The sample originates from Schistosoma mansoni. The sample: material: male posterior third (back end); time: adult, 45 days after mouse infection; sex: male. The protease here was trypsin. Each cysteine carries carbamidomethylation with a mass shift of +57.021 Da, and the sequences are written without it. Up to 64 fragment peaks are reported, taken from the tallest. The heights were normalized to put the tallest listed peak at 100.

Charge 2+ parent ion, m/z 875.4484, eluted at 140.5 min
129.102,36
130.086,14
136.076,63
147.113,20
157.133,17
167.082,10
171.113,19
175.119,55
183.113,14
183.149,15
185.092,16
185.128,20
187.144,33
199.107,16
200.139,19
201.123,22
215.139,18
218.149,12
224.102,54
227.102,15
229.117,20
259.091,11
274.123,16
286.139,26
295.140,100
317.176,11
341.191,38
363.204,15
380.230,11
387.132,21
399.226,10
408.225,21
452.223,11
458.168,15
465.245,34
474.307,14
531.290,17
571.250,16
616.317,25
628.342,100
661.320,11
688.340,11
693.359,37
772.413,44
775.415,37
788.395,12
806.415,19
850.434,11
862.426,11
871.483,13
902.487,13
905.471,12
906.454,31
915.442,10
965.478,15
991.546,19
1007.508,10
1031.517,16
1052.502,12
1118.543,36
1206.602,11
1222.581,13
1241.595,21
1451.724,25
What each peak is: y1 +K = 147.11, y2 +A = 218.15, y9 = 991.55, b2 +LA = 185.13, y1-18 = 129.10, y1-17 = 130.09, y2-18 = 200.14, y2-17 = 201.12, a2 = 157.13
Peptide call: LASSDGEVFDIDVAIAK (prob. 90%)
PTMs: none; Elemental formula: C77H124N18O28; Calculated mass: 1748.8832 Da; Share of listed intensity explained: 12%; Backbone bonds with an ion: 4 of 16; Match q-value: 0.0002